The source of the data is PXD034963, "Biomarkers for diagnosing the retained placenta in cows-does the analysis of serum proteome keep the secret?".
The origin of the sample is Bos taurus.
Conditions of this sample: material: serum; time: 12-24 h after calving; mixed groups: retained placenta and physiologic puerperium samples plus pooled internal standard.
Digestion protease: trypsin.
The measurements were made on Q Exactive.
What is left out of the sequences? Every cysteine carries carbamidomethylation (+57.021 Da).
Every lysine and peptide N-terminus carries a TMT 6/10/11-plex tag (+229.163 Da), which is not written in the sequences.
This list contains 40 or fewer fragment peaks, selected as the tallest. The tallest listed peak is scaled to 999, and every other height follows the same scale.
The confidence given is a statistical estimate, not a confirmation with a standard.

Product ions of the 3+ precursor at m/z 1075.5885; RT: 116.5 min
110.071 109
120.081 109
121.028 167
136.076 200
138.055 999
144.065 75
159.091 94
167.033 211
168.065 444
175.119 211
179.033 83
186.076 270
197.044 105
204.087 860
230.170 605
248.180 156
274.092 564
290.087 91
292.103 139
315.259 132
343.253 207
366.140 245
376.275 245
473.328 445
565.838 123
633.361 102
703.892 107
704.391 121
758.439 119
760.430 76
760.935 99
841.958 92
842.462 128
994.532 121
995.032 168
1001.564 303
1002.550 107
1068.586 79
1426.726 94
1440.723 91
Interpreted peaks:
y1	376.275
y2	473.328
y3	633.361
y7	1001.564
b5	758.439
immonium F	120.081
immonium Y	136.076
cleaved tag	230.170
Peptide call: NFPAVLAGSLYTMSSQLTLPASLCPK
How sure: 60%